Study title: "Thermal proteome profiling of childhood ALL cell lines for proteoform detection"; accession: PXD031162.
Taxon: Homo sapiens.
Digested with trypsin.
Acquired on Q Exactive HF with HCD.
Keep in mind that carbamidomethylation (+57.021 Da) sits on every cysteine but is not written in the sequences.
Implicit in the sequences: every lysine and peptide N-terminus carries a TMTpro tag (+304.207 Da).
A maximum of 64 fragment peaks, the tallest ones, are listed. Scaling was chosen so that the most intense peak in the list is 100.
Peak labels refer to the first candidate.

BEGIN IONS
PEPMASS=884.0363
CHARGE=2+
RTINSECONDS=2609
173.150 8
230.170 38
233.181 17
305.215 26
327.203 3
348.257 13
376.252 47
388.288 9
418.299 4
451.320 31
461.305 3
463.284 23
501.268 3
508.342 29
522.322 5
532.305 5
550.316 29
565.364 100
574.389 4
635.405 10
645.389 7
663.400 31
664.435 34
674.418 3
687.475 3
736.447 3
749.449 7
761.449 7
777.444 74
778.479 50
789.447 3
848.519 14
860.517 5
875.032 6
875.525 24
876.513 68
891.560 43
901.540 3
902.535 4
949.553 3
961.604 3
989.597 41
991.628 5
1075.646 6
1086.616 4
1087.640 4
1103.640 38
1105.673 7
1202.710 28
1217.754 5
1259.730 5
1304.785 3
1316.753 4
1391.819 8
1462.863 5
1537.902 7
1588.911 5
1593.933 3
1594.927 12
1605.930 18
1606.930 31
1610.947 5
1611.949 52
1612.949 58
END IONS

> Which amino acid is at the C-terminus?
K, lysine.

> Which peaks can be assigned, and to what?
y1 +K 451.320, y2 +G 508.342, y3 +G 565.364, y4 +V 664.435, y5 +N 778.479, y6 +L 891.560, y9 +LNV 1217.754, y10 +S 1304.785, y11 +S 1391.819, b1 +A 376.252, b2 +S 463.284, b3 +S 550.316, b4 +L 663.400, b5 +N 777.444, b6 +V 876.513, b7 +L 989.597, b8 +N 1103.640, b9 +V 1202.710, b10 +G 1259.730, b11 +G 1316.753, y5-NH3 761.449, y8-NH3 1087.640, b3-H2O 532.305, b4-H2O 645.389, b8-NH3 1086.616, a1 348.257, a3 522.322, a4 635.405, a5 749.449, a6 848.519, a7 961.604, a8 1075.646, p-H2O 2+ 875.032, p-NH3 2+ 875.525, LNV internal 327.203, tag ion 305.215

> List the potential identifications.
ASSLNVLNVGGK, probability 0.99